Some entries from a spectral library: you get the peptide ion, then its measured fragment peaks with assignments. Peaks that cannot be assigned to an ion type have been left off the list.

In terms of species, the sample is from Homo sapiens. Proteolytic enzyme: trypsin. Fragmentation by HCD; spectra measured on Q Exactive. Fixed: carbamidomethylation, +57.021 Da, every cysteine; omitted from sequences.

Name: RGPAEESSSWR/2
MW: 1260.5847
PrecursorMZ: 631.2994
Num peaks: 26
112.087 6 imm(R-NH3)
157.108 13 y1-H2O
158.092 8 y1-NH3
159.091 22 imm(W)
175.119 31 y1
197.103 6 b2-NH3
214.130 4 b2
344.171 10 y2-NH3
511.261 8 b5
524.736 3 y9 2+
622.293 34 y5
622.785 100 precursor-NH3 2+
640.304 11 b6
727.337 5 b7
751.334 9 y6
814.366 9 b8
873.407 7 a9
880.378 5 y7
883.387 8 b9-H2O
884.378 4 b9-NH3
901.398 27 b9
951.415 4 y8
1048.467 14 y9
1059.482 15 a10
1087.477 16 b10
1105.488 31 y10
Probability: 0.99

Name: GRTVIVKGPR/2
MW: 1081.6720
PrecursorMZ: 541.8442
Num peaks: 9
175.119 68 y1
197.103 41 b2-NH3
329.192 28 y3
532.837 24 precursor-H2O 2+
533.331 100 precursor-NH3 2+
556.356 20 y5
669.439 31 y6
768.508 22 y7
869.556 53 y8
Probability: 0.99

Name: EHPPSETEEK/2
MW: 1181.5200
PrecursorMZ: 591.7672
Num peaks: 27
102.055 1 a1
110.071 6 imm(H)
129.102 3 y1-H2O
130.086 2 y1-NH3
147.113 4 y1
239.114 6 a2
249.098 39 b2-H2O
258.144 4 y2-H2O
267.108 44 b2
276.155 4 y2
364.161 3 b3
410.190 3 y7 2+
411.188 3 int. PPSE
458.716 22 y8 2+
506.245 3 y4
512.234 2 int. PPSET
527.245 2 y9 2+
582.760 3 precursor-H2O 2+
641.276 7 int. PPSETE
673.269 1 int. PSETEE
722.318 4 y6
801.359 2 y7-H2O
819.371 20 y7
889.365 1 b8-H2O
898.412 8 y8-H2O
916.423 100 y8
1036.422 1 b9
Probability: 0.99